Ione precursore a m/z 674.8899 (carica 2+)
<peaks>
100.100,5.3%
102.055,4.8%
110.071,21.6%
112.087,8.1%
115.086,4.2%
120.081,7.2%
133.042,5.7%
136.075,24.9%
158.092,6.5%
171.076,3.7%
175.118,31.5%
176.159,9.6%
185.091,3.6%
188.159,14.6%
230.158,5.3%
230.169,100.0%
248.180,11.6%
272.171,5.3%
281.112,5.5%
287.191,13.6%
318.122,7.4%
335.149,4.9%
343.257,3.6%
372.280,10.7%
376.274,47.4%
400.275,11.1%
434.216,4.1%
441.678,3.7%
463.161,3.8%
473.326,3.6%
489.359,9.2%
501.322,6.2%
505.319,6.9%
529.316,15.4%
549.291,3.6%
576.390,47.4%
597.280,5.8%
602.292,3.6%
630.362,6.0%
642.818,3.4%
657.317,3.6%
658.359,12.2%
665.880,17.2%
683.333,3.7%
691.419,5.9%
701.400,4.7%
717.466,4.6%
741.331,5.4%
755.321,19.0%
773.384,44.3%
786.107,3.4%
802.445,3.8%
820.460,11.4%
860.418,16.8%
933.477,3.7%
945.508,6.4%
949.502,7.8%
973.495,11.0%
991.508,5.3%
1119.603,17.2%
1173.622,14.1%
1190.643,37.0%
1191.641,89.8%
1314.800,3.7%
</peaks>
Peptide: [+229.1629]-GLEEDSLK[+229.1629], 99%
Modifications: a TMT 6/10/11-plex tag on the N-terminus and a TMT 6/10/11-plex tag on K8 | Calculated mass: 1347.7651 Da | Share of listed intensity explained: 48% | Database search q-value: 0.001 | Source protein: NACHT domain-containing protein (NEMVEDRAFT_v1g217272, A7STJ6) | Residues: 43-50 | Order not fixed by the main ion series: none
Ions assigned: 102.055 -> imm(E), 230.169 -> intact tag, 287.191 -> b1, 372.280 -> a2, 376.274 -> y1, 400.275 -> b2, 489.359 -> y2, 501.322 -> a3, 529.316 -> b3, 576.390 -> y3, 630.362 -> a4, 658.359 -> b4, 665.880 -> precursor-H2O++, 691.419 -> y4, 773.384 -> b5, 802.445 -> y5-H2O, 820.460 -> y5, 860.418 -> b6, 945.508 -> a7, 949.502 -> y6, 973.495 -> b7

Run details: Derived from Nematostella vectensis. Sample conditions: material: decellularized mesoglea (extracellular matrix). Proteins were subjected to digestion with trypsin. Spectra were acquired on Q Exactive.